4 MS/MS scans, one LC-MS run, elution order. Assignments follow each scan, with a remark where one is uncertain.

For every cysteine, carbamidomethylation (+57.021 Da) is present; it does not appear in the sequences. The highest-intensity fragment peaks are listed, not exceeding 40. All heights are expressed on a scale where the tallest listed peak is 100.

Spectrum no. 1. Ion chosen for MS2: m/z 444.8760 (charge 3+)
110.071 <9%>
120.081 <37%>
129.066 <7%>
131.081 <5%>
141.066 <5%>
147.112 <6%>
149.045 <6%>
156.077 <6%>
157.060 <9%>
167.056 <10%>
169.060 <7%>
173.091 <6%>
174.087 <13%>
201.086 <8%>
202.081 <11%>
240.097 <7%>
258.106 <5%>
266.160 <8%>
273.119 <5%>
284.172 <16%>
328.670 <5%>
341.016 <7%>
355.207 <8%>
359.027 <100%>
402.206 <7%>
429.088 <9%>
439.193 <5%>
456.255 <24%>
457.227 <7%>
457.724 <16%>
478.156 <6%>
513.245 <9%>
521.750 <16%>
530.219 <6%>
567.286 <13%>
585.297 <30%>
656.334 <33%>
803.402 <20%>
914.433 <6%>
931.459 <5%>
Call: NSAQ[Deamidated]QFAETAHK, 85%; else NSAQQ[Deamidated]FAETAHK, 10%
Theoretical neutral mass: 1331.6106 Da; Precursor error: -3.3 ppm; Intensity explained: 63%; Bonds covered: 10 of 11; Organism: Homo sapiens; Order taken from the database: N1-S2
Peak annotations for the leading candidate: 120.081 immonium F, 656.334 y6, 585.297 y5, 456.255 y4, 803.402 y7, 457.724 y8-NH3++, 521.750 y9-H2O++, 284.172 y2, 174.087 a2, 567.286 y5-H2O, 202.081 b2, 110.071 immonium H, 201.086 AQ[Deamidated] internal, 266.160 y2-H2O, 355.207 y3, 457.227 y8-H2O++, 402.206 y7++, 173.091 TA internal, 147.112 y1, 914.433 y8-NH3, 530.219 b5, 439.193 ETAH internal, 258.106 Q[Deamidated]Q internal, 931.459 y8, 273.119 b3, 328.670 y6++

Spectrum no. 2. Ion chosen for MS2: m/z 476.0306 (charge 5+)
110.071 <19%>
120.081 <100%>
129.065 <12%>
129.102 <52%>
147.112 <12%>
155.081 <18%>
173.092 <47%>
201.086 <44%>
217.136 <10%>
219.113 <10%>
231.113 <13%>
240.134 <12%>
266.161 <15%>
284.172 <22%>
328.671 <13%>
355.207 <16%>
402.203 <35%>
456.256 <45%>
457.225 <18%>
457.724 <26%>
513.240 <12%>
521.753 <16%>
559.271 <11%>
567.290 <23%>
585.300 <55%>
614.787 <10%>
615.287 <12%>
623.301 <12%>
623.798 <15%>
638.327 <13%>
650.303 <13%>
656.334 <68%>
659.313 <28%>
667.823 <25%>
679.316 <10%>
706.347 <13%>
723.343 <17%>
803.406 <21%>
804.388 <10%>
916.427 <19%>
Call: AEEKTEDLKN[Deamidated]SAQQFAETAHK, 70%; else AEEKTEDLKNSAQ[Deamidated]QFAETAHK, 25%
Organism: Homo sapiens
Peak annotations for the leading candidate: 120.081 immonium F, 656.334 y6, 585.300 y5, 129.102 y1-H2O, 173.092 a2, 456.256 y4, 201.086 b2, 402.203 y7++, 659.313 b12++, 457.724 y8-NH3++, 567.290 y5-H2O, 284.172 y2, 803.406 y7, 916.427 b8, 110.071 immonium H, 457.225 y8-H2O++, 723.343 b13++, 355.207 y3, 521.753 y9-NH3++, 623.798 b11++, 266.161 y2-H2O, 328.671 y6++, 650.303 b12-H2O++, 638.327 y6-H2O, 147.112 y1, 615.287 b11-NH3++, 559.271 b5, 614.787 b11-H2O++, 219.113 FA internal

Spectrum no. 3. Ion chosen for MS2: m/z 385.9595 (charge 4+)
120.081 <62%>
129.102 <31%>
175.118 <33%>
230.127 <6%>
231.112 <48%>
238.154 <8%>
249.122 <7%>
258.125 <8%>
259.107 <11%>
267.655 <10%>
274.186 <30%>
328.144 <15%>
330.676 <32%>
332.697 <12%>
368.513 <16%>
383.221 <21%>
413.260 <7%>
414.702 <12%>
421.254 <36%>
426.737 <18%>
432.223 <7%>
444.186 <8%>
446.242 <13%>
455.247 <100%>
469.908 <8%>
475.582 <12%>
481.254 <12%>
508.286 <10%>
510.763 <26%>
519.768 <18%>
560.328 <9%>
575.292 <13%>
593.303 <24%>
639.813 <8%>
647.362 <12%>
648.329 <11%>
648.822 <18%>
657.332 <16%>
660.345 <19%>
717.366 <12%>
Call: VKQFEGSTSFVRR, 99%
Theoretical neutral mass: 1539.8158 Da; Precursor error: -4.5 ppm; Intensity explained: 53%; Bonds covered: 9 of 12; Organism: Homo sapiens; Order taken from the database: S9-R12
Peak annotations: 455.247 y8++, 120.081 immonium F, 175.118 y1, 510.763 y9-H2O++, 593.303 y10++, 383.221 y6++, 426.737 y7++, 519.768 y9++, 648.822 y11-NH3++, 657.332 y11++, 446.242 y8-H2O++, 481.254 y12+++, 647.362 y5-NH3, 332.697 y5++, 648.329 y11-H2O++, 560.328 y4-NH3, 413.260 y3-NH3

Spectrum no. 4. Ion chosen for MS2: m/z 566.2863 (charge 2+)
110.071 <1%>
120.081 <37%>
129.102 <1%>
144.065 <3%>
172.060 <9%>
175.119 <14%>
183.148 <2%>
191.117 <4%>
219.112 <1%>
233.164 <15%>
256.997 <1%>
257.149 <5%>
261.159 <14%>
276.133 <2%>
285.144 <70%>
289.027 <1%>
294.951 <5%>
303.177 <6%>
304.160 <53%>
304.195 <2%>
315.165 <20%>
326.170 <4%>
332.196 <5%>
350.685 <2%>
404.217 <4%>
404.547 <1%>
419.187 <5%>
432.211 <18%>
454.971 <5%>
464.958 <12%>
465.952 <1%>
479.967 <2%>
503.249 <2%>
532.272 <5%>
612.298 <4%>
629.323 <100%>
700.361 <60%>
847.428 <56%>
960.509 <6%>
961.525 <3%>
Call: [Acetyl]-EIFAPLDER, 99%
Theoretical neutral mass: 1130.5608 Da; Precursor error: -2.4 ppm; Intensity explained: 92%; Bonds covered: 8 of 8; Organism: Homo sapiens; Order taken from the database: none
Peak annotations: 629.323 y5, 285.144 b2, 700.361 y6, 847.428 y7, 304.160 y2, 120.081 immonium F, 315.165 y5++, 432.211 b3, 233.164 IF-CO internal, 261.159 IF internal, 175.119 y1, 172.060 b1, 960.509 y8, 257.149 a2, 419.187 y3, 332.196 IFA internal, 532.272 y4, 612.298 y5-NH3, 191.117 FA-CO internal, 404.217 a3, 326.170 PLD internal, 144.065 a1, 350.685 y6++, 503.249 b4, 219.112 FA internal

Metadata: This sample is of Homo sapiens origin. Proteins were subjected to digestion with trypsin. The fragmentation method was HCD.